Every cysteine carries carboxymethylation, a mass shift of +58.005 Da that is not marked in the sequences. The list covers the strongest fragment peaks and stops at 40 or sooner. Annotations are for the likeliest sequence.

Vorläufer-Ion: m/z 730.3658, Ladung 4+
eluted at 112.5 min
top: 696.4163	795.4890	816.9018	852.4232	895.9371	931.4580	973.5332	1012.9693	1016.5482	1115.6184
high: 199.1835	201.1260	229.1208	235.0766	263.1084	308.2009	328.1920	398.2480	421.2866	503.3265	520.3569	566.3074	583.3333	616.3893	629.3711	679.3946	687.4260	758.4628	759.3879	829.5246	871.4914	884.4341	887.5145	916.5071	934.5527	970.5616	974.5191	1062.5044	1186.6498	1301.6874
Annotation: y5+ 616.39, y6+ 687.43, y7+ 758.46, y8+ 887.51, y9+ 1016.55, y10+ 1115.62, y11+ 1186.65, y12+ 1301.69, y14++ 759.39, y15++ 816.90, y16++ 852.42, y17++ 895.94, y18++ 931.46, internal PPI 308.20, internal PPIL 421.29, internal PPILV 520.36
Best match: QYPPILVVM(ox)ASADSEDAVEEAAEALRK - 90%
Chemical formula: C126H204N32O45S; Precursor mass error: -1.3 ppm; Bonds covered: 13 of 26; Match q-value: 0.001; Measured neutral mass: 2917.434 Da; Residues the ladder does not order: Q1-M9, S14-E15, E23-K27

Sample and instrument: The sample was obtained from Sus scrofa. Recorded for this sample: material: small intestinal submucosa; treatment: decellularized (commercial). Proteolysis: trypsin. Instrument for these spectra: Orbitrap Fusion.